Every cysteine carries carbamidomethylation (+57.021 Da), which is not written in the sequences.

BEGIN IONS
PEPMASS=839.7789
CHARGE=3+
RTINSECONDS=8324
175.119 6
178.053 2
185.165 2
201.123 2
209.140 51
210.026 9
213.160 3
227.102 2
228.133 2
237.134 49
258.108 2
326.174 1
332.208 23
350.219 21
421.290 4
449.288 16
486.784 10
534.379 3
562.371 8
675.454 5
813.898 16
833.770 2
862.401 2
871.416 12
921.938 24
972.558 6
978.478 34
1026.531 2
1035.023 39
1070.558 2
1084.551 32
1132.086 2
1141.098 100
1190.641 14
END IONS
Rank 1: HVLVILTDMSSYADALREVSAAR - 0.90
Mods: none
Chemical formula: C109H181N31O35S
Calculated mass: 2516.3057 Da
Precursor mass error: +3.6 ppm
Matched intensity: 96%
Backbone bonds with an ion: 10 of 22
Neutral mass: 2516.315 Da
Ions assigned:
175.119  y1
185.165  int(VL-CO)
209.140  a2
213.160  int(VL)
237.134  b2
258.108  int(ADA)
332.208  b3-H2O
350.219  b3
421.290  a4
449.288  b4
486.784  y9 2+
534.379  a5
562.371  b5
675.454  b6
813.898  y15 2+
833.770  p-H2O 3+
862.401  y16-H2O 2+
871.416  y16 2+
921.938  y17 2+
972.558  y9
978.478  y18 2+
1035.023  y19 2+
1070.558  y10-NH3
1084.551  y20 2+
1132.086  y21-H2O 2+
1141.098  y21 2+
1190.641  y22 2+

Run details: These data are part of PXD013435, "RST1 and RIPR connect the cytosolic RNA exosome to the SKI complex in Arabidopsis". The sample was obtained from Arabidopsis thaliana. Conditions of this sample: strain: Col-0; material: flower buds. Cleavage enzyme: trypsin. The instrument in this experiment was Q Exactive.